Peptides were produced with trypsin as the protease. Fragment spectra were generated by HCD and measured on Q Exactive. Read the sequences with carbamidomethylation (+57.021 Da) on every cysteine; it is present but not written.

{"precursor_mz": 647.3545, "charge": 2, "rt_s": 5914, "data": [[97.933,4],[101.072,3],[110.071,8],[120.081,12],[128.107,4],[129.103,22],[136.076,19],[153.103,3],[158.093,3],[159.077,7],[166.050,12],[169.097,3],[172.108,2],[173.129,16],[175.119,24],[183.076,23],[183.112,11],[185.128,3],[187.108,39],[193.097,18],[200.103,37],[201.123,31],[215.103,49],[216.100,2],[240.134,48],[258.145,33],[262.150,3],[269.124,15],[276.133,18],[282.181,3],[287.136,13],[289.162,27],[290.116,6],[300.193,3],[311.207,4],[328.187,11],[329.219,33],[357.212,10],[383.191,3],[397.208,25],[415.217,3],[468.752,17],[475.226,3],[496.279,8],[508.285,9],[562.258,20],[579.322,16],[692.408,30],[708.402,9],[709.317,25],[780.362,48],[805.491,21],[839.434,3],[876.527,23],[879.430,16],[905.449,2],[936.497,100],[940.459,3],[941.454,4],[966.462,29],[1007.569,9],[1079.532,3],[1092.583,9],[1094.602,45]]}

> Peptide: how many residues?
12 residues in total.

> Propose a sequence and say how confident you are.
AQSMAILAYVAR
Chance of being right: 99%

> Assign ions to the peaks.
imm(Q) = 101.072, imm(Y) = 136.076, y1-NH3 = 158.093, a2 = 172.108, y1 = 175.119, b2-NH3 = 183.076, b2 = 200.103, b3-H2O = 269.124, b3 = 287.136, int. SMA = 290.116, y4 = 508.285, y5 = 579.322, y6 = 692.408, y7 = 805.491, y8 = 876.527, y9 = 1007.569, y10 = 1094.602

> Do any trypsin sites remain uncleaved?
Count: 0.

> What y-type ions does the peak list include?
y1, y4, y5, y6, y7, y8, y9 and y10.